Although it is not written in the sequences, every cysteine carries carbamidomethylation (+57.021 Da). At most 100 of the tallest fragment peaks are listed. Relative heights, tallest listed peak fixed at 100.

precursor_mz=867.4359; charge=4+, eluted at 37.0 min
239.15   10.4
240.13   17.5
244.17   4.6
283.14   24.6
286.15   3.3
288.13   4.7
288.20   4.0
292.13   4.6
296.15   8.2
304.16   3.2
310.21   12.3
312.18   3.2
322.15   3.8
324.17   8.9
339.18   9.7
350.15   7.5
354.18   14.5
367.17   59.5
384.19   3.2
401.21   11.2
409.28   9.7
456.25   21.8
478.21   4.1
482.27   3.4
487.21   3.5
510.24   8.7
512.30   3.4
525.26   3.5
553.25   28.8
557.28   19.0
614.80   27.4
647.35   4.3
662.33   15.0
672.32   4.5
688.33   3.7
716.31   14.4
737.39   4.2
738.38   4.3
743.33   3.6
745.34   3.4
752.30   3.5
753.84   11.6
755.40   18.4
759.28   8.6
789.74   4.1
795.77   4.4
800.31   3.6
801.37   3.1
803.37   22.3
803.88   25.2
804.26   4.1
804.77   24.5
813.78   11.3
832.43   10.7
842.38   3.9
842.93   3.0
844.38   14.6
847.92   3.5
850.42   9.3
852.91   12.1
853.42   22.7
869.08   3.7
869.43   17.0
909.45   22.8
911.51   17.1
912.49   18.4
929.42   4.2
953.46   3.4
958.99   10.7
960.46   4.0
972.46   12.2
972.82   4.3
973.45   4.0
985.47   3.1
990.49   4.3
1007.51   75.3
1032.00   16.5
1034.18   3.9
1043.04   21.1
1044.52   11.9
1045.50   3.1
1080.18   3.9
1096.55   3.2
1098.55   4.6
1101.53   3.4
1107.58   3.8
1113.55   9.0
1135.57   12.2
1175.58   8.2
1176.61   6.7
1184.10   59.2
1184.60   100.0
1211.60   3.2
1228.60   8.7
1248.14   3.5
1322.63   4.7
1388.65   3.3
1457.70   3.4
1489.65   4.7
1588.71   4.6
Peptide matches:
#1 (+43.01)-SVHWYQQKPGQAPVLVVYDDSDRPSGIPER | 0.99
PTMs: carbamylation on the N-terminus
Error: +2.3 ppm
Share of listed intensity explained: 72%
Protein: Immunoglobulin lambda variable 3-21 (IGLV3-21, P80748)
Location: 50-79
Taxon: Homo sapiens
Precursor neutral mass: 3465.714 Da
Stretches of unproven order: S1-H3, S21-D22, P24-I27, E29-R30
Matched peaks:
1184.60 → y22^2 M+1
1007.51 → y18^2
367.17 → b3
1184.10 → y22^2
553.25 → b4
614.80 → y11^2
803.88 → y14^2 M+1
283.14 → internal PGQ
909.45 → y16^2
853.42 → y15^2 M+1
803.37 → y14^2
456.25 → y8^2
1043.04 → y19^2
557.28 → y10^2
755.40 → y7
911.51 → y8
844.38 → b6
354.18 → internal PGQA
716.31 → b5
310.21 → internal PVL
1135.57 → y21^2
852.91 → y15^2
753.84 → y13^2
401.21 → y3
832.43 → y23^3
958.99 → y17^2
339.18 → a3
409.28 → internal PVLV
1113.55 → y10
1228.60 → y11
1175.58 → y22-NH3^2
350.15 → internal WY
1489.65 → y13-NH3
1588.71 → y14-NH3
1098.55 → y20-NH3^2
292.13 → internal YQ
672.32 → y12^2
738.38 → y20^3
737.39 → y7-H2O
478.21 → b7-NH3^2
789.74 → y22^3
1034.18 → y27^3
322.15 → internal WY-CO
1248.14 → y23^2
525.26 → a4
487.21 → internal HWY
482.27 → internal QQKP
745.34 → y13-NH3^2
286.15 → y2-H2O
384.19 → y3-NH3
304.16 → y2
1096.55 → y10-NH3

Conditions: The sample was taken from Homo sapiens. Sample details: material: lung tissue; clinical group: lung squamous cell carcinoma tumor; method: label-free LC-MS/MS, Q Exactive, basic reversed-phase fractionation; fraction: bRPLC fraction 12. Protein digestion was performed with trypsin. Tandem mass spectra were obtained by HCD.